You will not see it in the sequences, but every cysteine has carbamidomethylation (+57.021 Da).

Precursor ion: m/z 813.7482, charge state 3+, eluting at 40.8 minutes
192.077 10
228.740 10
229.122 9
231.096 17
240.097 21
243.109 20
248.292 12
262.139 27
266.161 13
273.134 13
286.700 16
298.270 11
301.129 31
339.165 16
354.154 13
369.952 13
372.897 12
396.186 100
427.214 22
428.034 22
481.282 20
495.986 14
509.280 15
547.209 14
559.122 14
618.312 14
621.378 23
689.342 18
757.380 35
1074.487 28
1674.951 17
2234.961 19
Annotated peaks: 262.139: y2 +DK; 618.312: y5 +EQV; 689.342: y6 +A; 1074.487: y9 +EQQ; 243.109: b3 +QGG; 339.165: b4-NH3; 396.186: b5-NH3; 509.280: b6-NH3; 621.378: b7-H2O; 266.161: internal HK
Peptide candidates:
1. QGGLGIIHKNM[+15.9949]SIEQQAEQVDK (0.60)
2. something else (0.40)
Neutral mass: 2438.223 Da

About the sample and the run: Proteomics-type runs of Bacillus samples. Recorded for this sample: organism: Bacillus sp. Proteins were subjected to digestion with trypsin.